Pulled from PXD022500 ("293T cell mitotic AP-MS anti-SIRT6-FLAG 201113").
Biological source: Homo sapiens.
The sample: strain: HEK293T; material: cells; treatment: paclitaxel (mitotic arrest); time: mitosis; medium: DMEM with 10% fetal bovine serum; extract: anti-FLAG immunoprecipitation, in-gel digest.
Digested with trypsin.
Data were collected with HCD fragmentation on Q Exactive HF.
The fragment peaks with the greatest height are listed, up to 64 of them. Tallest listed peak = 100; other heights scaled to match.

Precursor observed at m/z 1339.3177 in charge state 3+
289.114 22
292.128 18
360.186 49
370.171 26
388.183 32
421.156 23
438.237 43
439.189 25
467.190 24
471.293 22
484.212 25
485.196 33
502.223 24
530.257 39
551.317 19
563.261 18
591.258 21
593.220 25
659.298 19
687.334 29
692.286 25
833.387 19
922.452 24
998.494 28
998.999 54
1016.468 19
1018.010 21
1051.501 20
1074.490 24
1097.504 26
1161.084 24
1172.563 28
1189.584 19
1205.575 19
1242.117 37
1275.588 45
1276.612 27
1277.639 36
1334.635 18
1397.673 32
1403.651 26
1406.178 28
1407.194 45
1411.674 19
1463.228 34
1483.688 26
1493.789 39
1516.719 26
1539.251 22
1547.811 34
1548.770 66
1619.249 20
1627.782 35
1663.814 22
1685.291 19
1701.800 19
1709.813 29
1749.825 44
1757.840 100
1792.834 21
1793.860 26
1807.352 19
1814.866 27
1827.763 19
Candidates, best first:
1) SGSGVNPYC[+57.0215]GLIEEAYGLDKIEFLQSHENQEIYQK (probable, 90%)
Molecular formula: C177H267N45O60S
Calculated mass: 4014.8946 Da
Cleavages seen: 14 of 34
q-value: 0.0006
From protein: Importin subunit alpha-7 (KPNA6, O60684)
Residues: 459-493
Neutral mass: 4014.931 Da
Order taken from the database: S1-G4, P7-Y8, C9-I12, E13-I21, S26-H27, N29-E31, Y33-K35
Interpreted peaks: 1757.840 = y29++, 360.186 = a5, 1275.588 = y10, 438.237 = y3, 1627.782 = y27++, 485.196 = b6-NH3, 388.183 = b5, 1397.673 = y23-NH3++, 1406.178 = y23++, 1814.866 = y30++, 1403.651 = y11, 1516.719 = y12, 370.171 = b5-H2O, 484.212 = b6-H2O, 502.223 = b6, 922.452 = y7, 421.156 = internal PYC[+57.0215], 289.114 = b4, 1539.251 = y26-NH3++, 1663.814 = y13, 591.258 = internal PYC[+57.0215]GL, 1792.834 = y14, 1051.501 = y8, 1619.249 = y27-NH3++, 551.317 = y4, 1205.575 = b12, 292.128 = internal AYG